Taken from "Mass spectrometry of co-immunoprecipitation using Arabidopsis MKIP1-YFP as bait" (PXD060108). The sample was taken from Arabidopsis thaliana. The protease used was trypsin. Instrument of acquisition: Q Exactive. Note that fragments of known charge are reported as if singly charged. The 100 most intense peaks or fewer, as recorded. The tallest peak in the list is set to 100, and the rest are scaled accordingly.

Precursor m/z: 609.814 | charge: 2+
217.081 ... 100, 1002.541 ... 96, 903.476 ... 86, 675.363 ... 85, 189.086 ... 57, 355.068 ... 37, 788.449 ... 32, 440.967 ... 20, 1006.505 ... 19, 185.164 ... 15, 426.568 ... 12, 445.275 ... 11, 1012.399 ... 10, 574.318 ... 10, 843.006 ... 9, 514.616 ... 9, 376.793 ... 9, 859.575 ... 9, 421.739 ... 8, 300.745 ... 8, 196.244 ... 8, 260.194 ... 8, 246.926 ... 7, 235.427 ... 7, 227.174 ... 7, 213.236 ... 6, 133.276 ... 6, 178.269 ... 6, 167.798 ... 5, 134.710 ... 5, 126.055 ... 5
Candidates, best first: {"SEVDITEGLQK": "secure"}
Chemical formula: C51H87N13O21
Theoretical neutral mass: 1217.6139 Da
Backbone bonds with an ion: 6 of 10
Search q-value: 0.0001
Marked peaks:
217.081,b2
1002.541,y9
903.476,y8
675.363,y6
189.086,a2
788.449,y7
445.275,y4
574.318,y5